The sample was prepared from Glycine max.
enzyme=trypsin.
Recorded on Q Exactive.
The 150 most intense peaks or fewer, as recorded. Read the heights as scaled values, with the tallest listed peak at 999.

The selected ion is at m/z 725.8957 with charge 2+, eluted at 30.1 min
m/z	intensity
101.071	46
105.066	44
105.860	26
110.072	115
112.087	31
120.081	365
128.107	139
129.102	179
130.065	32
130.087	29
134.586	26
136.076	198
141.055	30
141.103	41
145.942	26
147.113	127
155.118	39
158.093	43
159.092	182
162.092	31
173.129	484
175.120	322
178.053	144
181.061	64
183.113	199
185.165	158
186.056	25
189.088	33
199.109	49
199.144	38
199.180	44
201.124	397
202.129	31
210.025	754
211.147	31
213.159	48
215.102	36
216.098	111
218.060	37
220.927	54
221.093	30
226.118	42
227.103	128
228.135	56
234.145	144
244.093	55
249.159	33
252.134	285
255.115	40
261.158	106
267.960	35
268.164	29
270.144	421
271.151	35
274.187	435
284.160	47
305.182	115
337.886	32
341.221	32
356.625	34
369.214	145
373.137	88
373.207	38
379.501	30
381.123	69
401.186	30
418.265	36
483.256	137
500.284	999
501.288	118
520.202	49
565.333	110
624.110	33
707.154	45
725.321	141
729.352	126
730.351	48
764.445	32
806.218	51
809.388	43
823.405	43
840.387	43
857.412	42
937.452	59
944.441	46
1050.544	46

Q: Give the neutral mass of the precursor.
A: The neutral mass is 1449.777 Da, from (m/z − 1.00728) × 2.

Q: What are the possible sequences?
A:
* VTSILNEEFLASK, probability 0.99

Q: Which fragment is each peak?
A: [(147.113, "y1"), (234.145, "y2"), (305.182, "y3"), (418.265, "y4"), (565.333, "y5"), (937.452, "y8"), (1050.544, "y9"), (201.124, "b2"), (129.102, "y1-H2O"), (130.087, "y1-NH3"), (183.113, "b2-H2O"), (270.144, "b3-H2O"), (173.129, "a2"), (341.221, "int(ILN)"), (373.137, "int(NEE)"), (520.202, "int(NEEF)"), (120.081, "immonium F"), (202.129, "b2 M+1")]

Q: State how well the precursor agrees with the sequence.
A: Against the calculated m/z of 725.8930, the error is +3.7 ppm.